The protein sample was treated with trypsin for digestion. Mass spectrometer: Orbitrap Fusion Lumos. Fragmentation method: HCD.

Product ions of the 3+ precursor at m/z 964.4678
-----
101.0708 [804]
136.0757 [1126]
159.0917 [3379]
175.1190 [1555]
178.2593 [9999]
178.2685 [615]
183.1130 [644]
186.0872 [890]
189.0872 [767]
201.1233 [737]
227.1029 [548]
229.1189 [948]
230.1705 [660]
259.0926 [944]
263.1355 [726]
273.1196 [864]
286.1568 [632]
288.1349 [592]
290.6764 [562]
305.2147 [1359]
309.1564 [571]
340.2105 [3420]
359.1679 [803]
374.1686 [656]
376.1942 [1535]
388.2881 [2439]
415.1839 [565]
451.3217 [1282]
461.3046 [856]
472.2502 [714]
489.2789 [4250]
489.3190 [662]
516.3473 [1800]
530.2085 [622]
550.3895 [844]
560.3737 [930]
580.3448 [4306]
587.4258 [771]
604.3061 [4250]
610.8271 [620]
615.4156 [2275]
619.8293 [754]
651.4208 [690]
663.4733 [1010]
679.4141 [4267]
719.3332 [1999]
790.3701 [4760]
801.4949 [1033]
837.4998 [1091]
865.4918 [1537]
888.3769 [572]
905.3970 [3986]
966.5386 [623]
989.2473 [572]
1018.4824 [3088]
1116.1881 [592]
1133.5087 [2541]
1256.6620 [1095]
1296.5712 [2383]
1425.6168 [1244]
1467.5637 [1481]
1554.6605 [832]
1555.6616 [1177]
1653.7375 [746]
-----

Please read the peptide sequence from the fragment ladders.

Precursor: m/z 964.4678; charge: 3+; neutral mass: 2890.382 Da.

y series (read from the C-terminus; start 19.018, water plus a proton):
y1 175.1190: +156.1012 = R
y3 376.1942: +201.0752 = possibly N + S (order not shown)
y4 489.2789: +113.0847 = L/I
y5 604.3061: +115.0272 = D
y6 719.3332: +115.0271 = D
y7 790.3701: +71.0369 = A
y8 905.3970: +115.0269 = D
y9 1018.4824: +113.0854 = L/I
y10 1133.5087: +115.0263 = D
y11 1296.5712: +163.0625 = Y
y12 1425.6168: +129.0456 = E
y13 1554.6605: +129.0437 = E
y14 1653.7375: +99.0770 = V
From the end of the y ladder to the whole peptide (MH+): 1237.65 = an unresolved gap

b series, read from the N-terminus, beginning at a proton (1.007):
b2 580.3448: +579.3375 = possibly K(+304.21) + M(+15.99) (order not shown)
b3 679.4141: +99.0693 = V
b4 865.4918: +186.0777 = W
b5 966.5386: +101.0468 = T

b 966.5386 plus y 1653.7375 differs from the neutral mass plus two protons by 272.12 = an unresolved gap

Combined: [579.3375]VWT[272.12]VEEYDLDADDL[201.0752]R. These steps give only the mass of each gap. Leu and Ile weigh the same, so both are written L.

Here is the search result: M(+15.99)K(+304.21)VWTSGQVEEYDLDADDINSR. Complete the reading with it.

579.3375 = M(+15.99)K(+304.21) (calculated 579.338)
272.12 = SGQ (calculated 272.112)
201.0752 = NS (calculated 201.075)
Total: 2890.362 Da calculated, 2890.382 Da from the precursor.

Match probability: 0.99
Identified fragments:
imm Q	101.0708
imm Y	136.0757
imm W	159.0917
y1	175.1190
int. GQ	186.0872
int. TS	189.0872
int. VE-CO	201.1233
int. VE	229.1189
int. EE	259.0926
int. SGQ	273.1196
int. VW	286.1568
int. WT	288.1349
b2^2	290.6764
whole tag	305.2147
b3^2	340.2105
y3-NH3	359.1679
int. TSGQ	374.1686
y3	376.1942
int. DLDA	415.1839
y4-NH3	472.2502
y4	489.2789
b2-CH4SO	516.3473
b2	580.3448
y5	604.3061
b8-H2O^2	610.8271
b3-CH4SO	615.4156
b8^2	619.8293
a3	651.4208
b3	679.4141
y6	719.3332
y7	790.3701
b4-CH4SO	801.4949
a4	837.4998
b4	865.4918
y8-NH3	888.3769
y8	905.3970
b5	966.5386
y9	1018.4824
y10	1133.5087
y11	1296.5712
y12	1425.6168
y13	1554.6605
y13 iso1	1555.6616
y14	1653.7375